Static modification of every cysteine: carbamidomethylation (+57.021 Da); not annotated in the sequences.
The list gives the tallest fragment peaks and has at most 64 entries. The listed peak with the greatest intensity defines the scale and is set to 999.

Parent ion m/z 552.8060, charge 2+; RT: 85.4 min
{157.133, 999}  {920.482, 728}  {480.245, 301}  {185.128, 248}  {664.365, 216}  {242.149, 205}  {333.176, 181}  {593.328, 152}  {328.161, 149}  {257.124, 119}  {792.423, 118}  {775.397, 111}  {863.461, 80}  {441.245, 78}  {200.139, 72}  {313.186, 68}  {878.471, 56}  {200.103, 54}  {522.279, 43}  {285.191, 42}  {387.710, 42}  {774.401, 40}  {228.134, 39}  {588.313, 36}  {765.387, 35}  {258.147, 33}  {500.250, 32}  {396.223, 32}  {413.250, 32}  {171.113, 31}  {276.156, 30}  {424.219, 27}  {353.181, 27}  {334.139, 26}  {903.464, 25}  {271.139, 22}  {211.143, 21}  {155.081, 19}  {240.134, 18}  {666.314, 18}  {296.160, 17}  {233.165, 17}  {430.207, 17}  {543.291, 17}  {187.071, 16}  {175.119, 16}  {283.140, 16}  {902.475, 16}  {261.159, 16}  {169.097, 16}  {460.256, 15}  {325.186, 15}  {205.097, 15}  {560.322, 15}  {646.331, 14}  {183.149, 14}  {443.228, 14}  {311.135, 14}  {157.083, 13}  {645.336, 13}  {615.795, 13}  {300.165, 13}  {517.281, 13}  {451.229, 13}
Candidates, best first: {"AIGAQALFGEK": "99%"}
Modified residues: none | Calculated mass: 1103.5975 Da | Precursor error: -0.1 ppm | Bond coverage: 9 of 10 | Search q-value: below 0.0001 | Observed mass: 1103.597 Da | Order not shown by the fragments: E10-K11
Interpreted peaks: 157.133: a2 | 171.113: IG internal | 185.128: b2 | 187.071: GE internal | 200.103: AQ internal | 205.097: FG internal | 233.165: LF-28 internal | 242.149: b3 | 257.124: GAQ internal | 258.147: y2-18 | 261.159: LF internal | 271.139: AQA internal | 276.156: y2 | 285.191: a4 | 313.186: b4 | 328.161: GAQA internal | 333.176: y3 | 334.139: FGE internal | 387.710: y7-18(2+) | 413.250: a5 | 424.219: b5-17 | 441.245: b5 | 460.256: QALF internal | 480.245: y4 | 517.281: y10(2+) | 593.328: y5 | 664.365: y6 | 775.397: y7-17 | 792.423: y7 | 863.461: y8 | 902.475: y9-18 | 903.464: y9-17 | 920.482: y9

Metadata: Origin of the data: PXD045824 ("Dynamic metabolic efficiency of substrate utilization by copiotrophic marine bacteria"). Species listed for the study: Alteromonas macleodii and Ruegeria pomeroyi DSS-3. Sample details: strain: DSS-3; material: cells; medium: acetate. The peptides result from digestion with trypsin. Measurements were performed with Orbitrap Fusion as the instrument.